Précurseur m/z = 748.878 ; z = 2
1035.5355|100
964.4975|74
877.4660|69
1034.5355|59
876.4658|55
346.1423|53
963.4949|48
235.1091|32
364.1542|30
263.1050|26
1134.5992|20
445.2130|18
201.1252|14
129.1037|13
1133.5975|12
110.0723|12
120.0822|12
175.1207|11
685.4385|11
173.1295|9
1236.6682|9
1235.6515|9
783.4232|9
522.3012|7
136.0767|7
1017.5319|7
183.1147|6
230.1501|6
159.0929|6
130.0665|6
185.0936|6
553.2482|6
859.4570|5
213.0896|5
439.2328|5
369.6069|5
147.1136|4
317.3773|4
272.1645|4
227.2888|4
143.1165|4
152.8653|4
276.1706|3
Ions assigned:
- y1 +R, 175.1207
- y2 +T, 276.1706
- y7, 876.4658
- y8 +S, 963.4949
- y9 +A, 1034.5355
- y10 +V, 1133.5975
- b2 +DF, 263.1050
- b3 +T, 364.1542
- b3-H2O, 346.1423
- b4-H2O, 445.2130
- a2, 235.1091
- internal TV-CO, 173.1295
- internal TV-H2O, 183.1147
- internal SP, 185.0936
- internal TV, 201.1252
- internal TVA, 272.1645
- immonium F, 120.0822
Peptide matches:
1) DFTVASPAE[Carbamidomethyl]FVTR, 0.70
2) something unlisted, 0.30
Observed mass: 1495.741 Da

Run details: Source species: Homo sapiens. Protease used: trypsin. Spectra from Q Exactive, fragmentation method HCD.